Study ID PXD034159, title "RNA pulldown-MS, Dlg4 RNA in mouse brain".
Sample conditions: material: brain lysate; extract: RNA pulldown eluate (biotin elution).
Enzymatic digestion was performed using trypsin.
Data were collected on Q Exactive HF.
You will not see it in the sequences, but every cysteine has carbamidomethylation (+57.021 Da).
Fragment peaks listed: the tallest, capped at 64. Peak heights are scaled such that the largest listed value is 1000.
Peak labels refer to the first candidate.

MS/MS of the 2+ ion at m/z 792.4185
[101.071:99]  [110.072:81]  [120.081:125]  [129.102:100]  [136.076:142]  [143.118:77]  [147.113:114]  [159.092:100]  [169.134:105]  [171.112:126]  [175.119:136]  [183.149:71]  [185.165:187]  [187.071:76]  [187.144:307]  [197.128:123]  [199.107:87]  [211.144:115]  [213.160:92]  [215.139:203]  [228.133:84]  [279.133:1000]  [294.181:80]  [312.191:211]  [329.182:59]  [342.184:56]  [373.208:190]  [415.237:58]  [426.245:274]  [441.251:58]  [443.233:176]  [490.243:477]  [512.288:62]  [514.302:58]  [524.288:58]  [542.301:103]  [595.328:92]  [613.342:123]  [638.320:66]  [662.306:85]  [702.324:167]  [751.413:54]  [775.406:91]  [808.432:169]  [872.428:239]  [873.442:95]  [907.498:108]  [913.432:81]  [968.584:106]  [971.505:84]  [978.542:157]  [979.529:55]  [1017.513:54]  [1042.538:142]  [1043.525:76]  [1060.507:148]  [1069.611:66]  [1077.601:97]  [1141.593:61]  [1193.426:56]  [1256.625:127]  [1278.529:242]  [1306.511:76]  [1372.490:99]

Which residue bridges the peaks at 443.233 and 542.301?
A gap of 99.068 fits valine (V), residue mass 99.068.

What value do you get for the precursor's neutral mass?
1582.822 Da, calculated as (m/z − 1.00728) × 2.

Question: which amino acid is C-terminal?
Arginine, i.e. R.

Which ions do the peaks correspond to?
y1 175.119 | y4 490.243 | y6 702.324 | y8 872.428 | y9 971.505 | y10 1042.538 | y11 1141.593 | b2 199.107 | b3 312.191 | b4 443.233 | b5 542.301 | b6 613.342 | y4-CH4SO 426.245 | y8-CH4SO 808.432 | y9-CH4SO 907.498 | y10-CH4SO 978.542 | y11-CH4SO 1077.601 | b3-H2O 294.181 | b5-H2O 524.288 | b6-H2O 595.328 | b8-H2O 751.413 | a2 171.112 | a4 415.237 | AVG internal 228.133 | PLM internal 342.184 | PLMV internal 441.251 | PLMVA internal 512.288

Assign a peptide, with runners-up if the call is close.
{"TPLMVAVGLPDPAM(ox)R": "confident, 99%"}

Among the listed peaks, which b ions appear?
b2, b3, b4, b5 and b6.

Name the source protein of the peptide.
Ankyrin repeat domain-containing protein 63 (Ankrd63, A2ARS0), residues 49 to 63.

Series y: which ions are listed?
y1, y4, y6, y8, y9, y10 and y11.